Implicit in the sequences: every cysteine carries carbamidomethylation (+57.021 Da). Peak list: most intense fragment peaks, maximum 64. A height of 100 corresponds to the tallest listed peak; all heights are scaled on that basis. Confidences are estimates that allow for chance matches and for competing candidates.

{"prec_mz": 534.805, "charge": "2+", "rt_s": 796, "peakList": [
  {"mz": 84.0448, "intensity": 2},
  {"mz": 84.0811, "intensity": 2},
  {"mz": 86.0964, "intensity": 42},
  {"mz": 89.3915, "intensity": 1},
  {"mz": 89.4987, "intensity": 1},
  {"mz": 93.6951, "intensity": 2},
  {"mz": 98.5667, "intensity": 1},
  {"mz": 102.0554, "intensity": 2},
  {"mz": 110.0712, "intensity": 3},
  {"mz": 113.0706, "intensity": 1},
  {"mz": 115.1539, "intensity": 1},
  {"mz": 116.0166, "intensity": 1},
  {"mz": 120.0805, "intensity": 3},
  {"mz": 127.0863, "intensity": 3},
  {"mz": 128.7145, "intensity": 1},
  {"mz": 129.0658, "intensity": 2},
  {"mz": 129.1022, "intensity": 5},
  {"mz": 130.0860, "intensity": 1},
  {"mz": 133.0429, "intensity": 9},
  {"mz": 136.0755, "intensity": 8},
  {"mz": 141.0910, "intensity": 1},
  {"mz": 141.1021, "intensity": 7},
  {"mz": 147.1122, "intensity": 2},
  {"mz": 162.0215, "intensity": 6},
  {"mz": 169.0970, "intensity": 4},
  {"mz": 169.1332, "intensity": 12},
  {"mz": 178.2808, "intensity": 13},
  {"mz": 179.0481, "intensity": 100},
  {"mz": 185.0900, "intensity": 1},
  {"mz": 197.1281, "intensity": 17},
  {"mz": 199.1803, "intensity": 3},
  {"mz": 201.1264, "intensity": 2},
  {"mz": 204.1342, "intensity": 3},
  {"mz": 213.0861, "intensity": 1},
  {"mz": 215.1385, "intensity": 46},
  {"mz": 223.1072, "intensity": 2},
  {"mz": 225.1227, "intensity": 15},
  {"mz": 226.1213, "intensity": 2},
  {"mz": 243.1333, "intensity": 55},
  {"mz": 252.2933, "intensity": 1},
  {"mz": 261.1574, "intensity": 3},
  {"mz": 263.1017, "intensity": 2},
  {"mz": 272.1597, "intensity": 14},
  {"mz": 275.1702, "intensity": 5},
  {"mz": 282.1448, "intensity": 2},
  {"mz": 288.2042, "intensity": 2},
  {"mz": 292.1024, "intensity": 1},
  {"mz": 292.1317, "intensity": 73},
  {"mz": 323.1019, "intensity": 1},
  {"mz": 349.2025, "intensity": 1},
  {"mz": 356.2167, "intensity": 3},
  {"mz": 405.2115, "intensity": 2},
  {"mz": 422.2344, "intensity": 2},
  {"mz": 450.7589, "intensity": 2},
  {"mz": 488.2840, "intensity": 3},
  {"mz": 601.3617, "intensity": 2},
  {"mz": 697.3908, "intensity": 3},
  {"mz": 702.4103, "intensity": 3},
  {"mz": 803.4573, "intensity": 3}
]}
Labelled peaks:
  147.1122 y1 +K
  261.1574 y2 +N
  488.2840 y5 +GGL
  601.3617 y6 +I
  702.4103 y7 +T
  803.4573 y8 +T
  450.7589 y9^2+ +P
  169.0970 b2 +PA
  129.1022 y1-18
  130.0860 y1-17
  141.1021 a2
  84.0811 immonium K-17
  86.0964 immonium L/I
Proposed peptides:
* PAPTTIGGLNK	0.85
Modified residues: none
Formula: C47H81N13O15
Intensity explained: 15%
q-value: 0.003
Species: Homo sapiens
Observed mass: 1067.595 Da

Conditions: The biological source of the sample is Homo sapiens. Conditions of this sample: material: conditioned medium; strain: follower subpopulation. Enzyme used for proteolysis: trypsin. Instrument and fragmentation method: Thermo Orbitrap Fusion Lumos Tribrid, HCD.